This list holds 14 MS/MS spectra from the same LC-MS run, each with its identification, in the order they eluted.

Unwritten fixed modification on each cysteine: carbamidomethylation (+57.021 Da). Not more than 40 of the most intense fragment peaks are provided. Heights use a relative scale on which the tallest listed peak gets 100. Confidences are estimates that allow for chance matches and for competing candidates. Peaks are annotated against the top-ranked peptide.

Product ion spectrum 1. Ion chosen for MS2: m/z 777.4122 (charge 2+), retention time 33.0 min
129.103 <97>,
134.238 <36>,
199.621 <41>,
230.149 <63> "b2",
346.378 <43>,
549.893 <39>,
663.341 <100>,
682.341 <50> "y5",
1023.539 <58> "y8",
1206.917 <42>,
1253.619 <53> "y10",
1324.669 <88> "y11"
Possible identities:
1. TKAETELVKESYR - 90%

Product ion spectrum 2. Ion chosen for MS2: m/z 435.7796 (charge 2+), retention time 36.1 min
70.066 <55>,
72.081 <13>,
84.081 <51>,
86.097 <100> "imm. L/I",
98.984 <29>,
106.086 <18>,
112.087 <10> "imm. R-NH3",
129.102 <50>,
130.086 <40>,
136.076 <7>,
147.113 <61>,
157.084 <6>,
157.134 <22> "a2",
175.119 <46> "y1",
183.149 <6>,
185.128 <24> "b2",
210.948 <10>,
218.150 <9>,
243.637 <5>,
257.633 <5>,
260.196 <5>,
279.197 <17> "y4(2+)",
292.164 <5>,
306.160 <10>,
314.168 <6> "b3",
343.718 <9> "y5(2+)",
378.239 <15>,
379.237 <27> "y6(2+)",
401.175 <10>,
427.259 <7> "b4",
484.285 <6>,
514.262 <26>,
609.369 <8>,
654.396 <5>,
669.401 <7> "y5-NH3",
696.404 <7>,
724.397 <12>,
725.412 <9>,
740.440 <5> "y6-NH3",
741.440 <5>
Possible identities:
1. IAELIRR - 99%

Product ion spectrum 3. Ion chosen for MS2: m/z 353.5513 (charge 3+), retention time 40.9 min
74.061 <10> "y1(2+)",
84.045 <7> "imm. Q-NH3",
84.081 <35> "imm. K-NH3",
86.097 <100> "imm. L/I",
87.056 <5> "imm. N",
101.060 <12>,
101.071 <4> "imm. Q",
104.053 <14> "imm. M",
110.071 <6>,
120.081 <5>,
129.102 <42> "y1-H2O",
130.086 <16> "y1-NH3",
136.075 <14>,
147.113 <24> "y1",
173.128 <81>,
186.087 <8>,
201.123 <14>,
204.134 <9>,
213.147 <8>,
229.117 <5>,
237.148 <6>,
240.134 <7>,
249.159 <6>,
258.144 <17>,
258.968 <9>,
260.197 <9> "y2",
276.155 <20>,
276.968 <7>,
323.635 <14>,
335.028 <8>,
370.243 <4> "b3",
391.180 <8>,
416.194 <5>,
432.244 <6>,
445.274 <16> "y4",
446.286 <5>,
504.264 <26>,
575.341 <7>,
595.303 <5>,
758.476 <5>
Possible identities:
1. IKQMLANIK - 99%

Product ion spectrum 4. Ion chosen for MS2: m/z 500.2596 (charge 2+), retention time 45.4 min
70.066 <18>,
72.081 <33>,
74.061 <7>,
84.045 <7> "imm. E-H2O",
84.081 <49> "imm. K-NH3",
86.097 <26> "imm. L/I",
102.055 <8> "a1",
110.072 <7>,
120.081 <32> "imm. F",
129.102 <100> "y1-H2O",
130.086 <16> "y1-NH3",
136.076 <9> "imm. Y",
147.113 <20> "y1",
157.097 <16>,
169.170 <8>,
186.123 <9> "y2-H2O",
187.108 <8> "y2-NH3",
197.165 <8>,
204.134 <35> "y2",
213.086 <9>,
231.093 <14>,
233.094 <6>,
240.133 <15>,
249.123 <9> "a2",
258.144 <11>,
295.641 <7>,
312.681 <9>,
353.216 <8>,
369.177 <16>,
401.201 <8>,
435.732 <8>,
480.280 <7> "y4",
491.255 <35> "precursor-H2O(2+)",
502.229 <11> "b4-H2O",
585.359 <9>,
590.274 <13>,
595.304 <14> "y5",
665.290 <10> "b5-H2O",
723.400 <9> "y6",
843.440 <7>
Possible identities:
1. EFKDYIGK - 99%

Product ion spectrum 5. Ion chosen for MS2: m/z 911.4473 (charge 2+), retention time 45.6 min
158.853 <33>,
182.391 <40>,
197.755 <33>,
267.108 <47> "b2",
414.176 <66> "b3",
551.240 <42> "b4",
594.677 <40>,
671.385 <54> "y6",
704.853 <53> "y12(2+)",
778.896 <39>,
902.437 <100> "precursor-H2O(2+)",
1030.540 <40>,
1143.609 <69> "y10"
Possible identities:
1. EHFHQLEETPGTIQR - 90%

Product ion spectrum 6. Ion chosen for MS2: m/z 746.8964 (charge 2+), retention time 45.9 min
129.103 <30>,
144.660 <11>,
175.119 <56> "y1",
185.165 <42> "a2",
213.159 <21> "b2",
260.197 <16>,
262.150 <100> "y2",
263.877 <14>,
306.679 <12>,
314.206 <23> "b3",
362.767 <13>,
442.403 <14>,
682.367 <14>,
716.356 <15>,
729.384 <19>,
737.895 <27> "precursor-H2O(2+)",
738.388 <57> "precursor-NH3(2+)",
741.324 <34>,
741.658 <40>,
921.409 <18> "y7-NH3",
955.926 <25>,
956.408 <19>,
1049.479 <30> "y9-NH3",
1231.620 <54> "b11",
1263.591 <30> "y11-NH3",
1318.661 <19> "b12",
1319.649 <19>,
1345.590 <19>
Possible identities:
1. VITLGAYNRNESR - 90%

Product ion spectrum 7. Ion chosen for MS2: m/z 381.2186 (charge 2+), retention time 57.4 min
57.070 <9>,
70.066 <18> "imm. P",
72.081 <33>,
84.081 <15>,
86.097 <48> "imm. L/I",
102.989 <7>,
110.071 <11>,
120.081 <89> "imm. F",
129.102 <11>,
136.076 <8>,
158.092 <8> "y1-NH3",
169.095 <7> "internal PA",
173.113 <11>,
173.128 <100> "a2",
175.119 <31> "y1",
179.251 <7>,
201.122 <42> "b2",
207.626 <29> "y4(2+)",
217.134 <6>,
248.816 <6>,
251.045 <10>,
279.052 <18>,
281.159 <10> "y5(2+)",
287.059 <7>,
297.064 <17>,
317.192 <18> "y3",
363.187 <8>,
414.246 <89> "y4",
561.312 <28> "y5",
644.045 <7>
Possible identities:
1. SLFPAAR - 98%

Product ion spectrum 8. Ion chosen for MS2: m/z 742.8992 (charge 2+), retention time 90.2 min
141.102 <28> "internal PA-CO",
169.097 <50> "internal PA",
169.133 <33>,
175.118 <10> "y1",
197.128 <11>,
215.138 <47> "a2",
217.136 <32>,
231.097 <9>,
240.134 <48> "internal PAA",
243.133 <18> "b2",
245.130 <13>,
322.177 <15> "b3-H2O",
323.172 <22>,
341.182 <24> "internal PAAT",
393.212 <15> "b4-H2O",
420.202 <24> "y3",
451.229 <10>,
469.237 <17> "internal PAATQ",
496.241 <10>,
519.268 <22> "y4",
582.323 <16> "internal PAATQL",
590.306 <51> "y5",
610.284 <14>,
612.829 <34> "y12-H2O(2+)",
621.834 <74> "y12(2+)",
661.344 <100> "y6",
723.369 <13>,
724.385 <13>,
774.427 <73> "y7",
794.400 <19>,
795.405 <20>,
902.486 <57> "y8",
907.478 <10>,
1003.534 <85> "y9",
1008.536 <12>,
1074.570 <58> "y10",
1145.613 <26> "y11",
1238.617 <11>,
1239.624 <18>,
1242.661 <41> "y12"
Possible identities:
1. ELPAATQLAAVNMR - 99%
Probably mixed in: LMTETLALNYADK, charge 2, m/z 741.88; its peaks: b2 245.130, y4 496.241, y5 610.284, y6 723.369, y7 794.400, y9 1008.536, y11 1238.617

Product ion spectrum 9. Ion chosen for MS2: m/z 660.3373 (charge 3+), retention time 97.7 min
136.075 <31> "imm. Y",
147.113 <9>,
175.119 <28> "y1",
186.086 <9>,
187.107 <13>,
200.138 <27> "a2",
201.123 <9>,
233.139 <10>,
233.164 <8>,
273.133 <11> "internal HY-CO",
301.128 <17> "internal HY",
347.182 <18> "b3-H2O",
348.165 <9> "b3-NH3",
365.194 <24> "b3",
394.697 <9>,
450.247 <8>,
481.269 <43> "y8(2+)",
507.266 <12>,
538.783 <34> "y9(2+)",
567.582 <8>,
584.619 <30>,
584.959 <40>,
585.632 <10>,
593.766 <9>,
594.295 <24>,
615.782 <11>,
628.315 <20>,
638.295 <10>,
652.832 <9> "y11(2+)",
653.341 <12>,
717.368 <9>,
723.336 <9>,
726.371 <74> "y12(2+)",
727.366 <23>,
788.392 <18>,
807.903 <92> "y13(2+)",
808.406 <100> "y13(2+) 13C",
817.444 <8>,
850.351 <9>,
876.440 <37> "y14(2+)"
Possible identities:
1. NLHYFIDDLNQFAGRR - 90%

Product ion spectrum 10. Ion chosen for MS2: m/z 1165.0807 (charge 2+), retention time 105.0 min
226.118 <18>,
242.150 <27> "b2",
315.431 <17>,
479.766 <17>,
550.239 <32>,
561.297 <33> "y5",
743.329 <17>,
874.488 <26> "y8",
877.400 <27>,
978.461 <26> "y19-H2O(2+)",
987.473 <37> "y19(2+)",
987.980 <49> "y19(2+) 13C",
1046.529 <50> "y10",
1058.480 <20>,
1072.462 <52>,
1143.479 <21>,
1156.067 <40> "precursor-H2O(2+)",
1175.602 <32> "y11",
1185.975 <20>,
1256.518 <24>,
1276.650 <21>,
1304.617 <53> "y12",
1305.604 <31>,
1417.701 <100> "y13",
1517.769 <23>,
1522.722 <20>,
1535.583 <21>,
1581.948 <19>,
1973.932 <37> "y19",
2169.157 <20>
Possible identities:
1. QLNPGSDTVIEEGDTLVISGER - 90%

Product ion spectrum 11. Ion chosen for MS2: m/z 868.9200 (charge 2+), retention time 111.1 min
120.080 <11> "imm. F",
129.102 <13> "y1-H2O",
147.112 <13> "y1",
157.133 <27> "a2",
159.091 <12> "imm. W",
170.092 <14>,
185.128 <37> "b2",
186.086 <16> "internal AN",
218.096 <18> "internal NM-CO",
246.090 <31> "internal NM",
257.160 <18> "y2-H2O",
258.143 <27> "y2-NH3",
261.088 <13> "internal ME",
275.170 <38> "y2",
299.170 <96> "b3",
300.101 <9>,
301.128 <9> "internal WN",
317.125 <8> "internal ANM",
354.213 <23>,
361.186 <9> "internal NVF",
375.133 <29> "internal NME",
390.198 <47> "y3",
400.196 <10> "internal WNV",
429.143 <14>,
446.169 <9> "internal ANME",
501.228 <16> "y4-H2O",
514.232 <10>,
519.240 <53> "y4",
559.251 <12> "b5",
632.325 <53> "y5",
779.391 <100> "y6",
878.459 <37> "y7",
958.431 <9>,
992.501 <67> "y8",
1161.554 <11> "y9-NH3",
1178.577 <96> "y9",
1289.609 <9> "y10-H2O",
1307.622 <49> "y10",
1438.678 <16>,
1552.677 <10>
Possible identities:
1. LANMEWNVFLEDQK - 99%

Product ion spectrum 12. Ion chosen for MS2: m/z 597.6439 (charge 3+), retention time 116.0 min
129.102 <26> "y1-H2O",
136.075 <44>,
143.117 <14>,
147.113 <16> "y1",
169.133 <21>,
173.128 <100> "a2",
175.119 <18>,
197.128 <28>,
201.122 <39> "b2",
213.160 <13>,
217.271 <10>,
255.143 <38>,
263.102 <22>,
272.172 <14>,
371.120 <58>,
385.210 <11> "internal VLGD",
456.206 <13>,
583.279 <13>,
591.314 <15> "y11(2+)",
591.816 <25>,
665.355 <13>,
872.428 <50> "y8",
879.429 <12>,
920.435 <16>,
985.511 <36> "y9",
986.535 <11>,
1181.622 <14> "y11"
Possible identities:
1. SLFDFPVLGDMVHSVK - 90%

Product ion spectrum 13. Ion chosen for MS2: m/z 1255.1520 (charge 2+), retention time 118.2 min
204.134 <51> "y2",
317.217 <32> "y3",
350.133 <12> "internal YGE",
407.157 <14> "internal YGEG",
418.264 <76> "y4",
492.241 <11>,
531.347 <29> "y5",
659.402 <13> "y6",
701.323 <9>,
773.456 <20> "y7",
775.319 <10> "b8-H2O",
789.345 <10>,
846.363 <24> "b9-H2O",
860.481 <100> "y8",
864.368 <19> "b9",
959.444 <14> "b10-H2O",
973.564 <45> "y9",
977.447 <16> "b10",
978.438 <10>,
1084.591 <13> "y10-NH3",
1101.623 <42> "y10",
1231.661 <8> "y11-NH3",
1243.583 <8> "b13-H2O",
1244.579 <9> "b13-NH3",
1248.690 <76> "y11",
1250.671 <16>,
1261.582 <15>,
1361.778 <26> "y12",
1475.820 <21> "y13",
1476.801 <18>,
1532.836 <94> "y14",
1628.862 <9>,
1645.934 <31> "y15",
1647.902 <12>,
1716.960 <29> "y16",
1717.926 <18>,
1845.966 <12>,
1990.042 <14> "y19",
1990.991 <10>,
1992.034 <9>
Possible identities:
1. GIYGEGSEALGNIFQISNQITLGK - 99%

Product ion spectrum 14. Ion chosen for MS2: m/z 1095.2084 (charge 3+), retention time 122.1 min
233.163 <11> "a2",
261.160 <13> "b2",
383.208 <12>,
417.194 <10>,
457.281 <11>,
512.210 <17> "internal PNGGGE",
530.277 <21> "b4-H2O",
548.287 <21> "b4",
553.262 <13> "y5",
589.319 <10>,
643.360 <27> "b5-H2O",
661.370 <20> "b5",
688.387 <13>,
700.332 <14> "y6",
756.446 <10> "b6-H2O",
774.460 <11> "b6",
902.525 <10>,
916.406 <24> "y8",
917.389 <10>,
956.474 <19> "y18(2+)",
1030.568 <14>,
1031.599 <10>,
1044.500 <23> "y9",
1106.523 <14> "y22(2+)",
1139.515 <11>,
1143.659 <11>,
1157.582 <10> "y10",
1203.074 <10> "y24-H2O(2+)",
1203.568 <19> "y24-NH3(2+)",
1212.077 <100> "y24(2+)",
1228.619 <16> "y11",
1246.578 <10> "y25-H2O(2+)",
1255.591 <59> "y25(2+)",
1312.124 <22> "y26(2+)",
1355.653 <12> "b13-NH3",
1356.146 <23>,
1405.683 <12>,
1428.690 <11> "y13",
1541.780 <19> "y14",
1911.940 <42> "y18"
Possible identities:
1. LFWTLLSPNGGGEPTGDLAEAIKSEFGSFDK - 99%

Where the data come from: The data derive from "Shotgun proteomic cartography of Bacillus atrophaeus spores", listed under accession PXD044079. organism=Bacillus atrophaeus ATCC 9372. Spore proteins briefly migrated on SDS-PAGE, excised as a single band, trypsin digested, and analysed by LC-MS/MS on a Q Exactive HF. Digestion: trypsin. Acquisition was done on Q Exactive HF.